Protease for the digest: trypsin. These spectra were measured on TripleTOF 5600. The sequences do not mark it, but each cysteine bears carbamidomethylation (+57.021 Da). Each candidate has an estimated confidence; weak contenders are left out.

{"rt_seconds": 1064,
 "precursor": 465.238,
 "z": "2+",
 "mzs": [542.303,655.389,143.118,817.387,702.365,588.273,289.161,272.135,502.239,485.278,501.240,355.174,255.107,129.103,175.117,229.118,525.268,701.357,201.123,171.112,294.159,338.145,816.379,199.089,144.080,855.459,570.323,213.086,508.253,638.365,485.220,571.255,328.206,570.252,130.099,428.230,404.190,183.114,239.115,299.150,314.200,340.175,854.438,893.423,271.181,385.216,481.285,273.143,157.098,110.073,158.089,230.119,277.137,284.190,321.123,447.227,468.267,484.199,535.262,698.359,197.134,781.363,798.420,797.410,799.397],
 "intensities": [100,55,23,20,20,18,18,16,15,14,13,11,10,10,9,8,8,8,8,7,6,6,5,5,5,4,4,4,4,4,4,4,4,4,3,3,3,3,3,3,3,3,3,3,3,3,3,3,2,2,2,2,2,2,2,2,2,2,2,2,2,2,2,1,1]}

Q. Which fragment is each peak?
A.
175.117  y1+ +R
289.161  y2+ +N
404.190  y3+ +D
501.240  y4+ +P
588.273  y5+ +S
701.357  y6+ +I
816.379  y7+ +D
229.118  b2+ +ID
158.089  y1-NH3+
272.135  y2-NH3+
201.123  a2+

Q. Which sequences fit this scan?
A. IDISPDNR
Chance of being right: 99%

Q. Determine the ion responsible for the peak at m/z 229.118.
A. The ion b2+ gives the peak at m/z 229.118; it corresponds to the first 2 residues (ID), charge 1+.

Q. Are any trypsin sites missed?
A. None.

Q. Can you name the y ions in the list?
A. y1, y2, y3, y4, y5, y6 and y7.

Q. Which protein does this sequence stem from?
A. Peptidase M60 domain-containing protein (A0A5F9CFD8), residues 525 to 532; the same sequence is also encoded elsewhere (other genes: 1).